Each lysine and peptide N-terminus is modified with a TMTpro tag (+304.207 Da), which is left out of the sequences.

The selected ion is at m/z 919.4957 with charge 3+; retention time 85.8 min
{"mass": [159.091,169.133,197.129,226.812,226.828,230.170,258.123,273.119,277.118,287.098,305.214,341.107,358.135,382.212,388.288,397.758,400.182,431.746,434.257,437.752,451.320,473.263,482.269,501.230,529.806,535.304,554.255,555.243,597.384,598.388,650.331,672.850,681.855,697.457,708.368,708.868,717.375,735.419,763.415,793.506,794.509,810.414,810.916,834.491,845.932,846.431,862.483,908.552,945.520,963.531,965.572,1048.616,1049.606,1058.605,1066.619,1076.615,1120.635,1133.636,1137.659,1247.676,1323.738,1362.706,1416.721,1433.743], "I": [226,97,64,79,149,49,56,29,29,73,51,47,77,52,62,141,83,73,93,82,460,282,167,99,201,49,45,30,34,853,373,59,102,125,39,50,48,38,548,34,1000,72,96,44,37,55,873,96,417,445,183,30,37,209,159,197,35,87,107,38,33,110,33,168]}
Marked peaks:
mz,ion
451.320,y1 +K
598.388,y2 +F
697.457,y3 +V
794.509,y4 +P
397.758,y4^2+
908.552,y5 +N
965.572,y6 +G
1066.619,y7 +T
1137.659,y8 +A
1323.738,y9 +W
434.257,b1 +E
535.304,b2 +T
650.331,b3 +D
763.415,b4 +L
862.483,b5 +V
963.531,b6 +T
1076.615,b7 +I
1133.636,b8 +G
1247.676,b9 +N
1362.706,b10 +D
1433.743,b11 +A
1048.616,y7-H2O
1120.635,y8-NH3
945.520,b6-H2O
1058.605,b7-H2O
1416.721,b11-NH3
735.419,a4
834.491,a5
169.133,int. PV-CO
197.129,int. PV
258.123,int. AW
273.119,int. TGN
287.098,int. GND
358.135,int. GNDA
400.182,int. IGND
159.091,W immonium
305.214,whole tag
Possible identities: {"ETDLVTIGNDAWATGNPVFK": "secure, 99%"}
Elemental formula: C112[13C]14H196N26[15N]4O38
Mass error: -0.9 ppm
Share of listed intensity explained: 78%
Backbone bonds with an ion: 19 of 19
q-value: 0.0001
Measured neutral mass: 2755.465 Da
Order not fixed by the main ion series: none

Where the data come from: The digesting enzyme was trypsin. Note that the instrument was Orbitrap Fusion Lumos.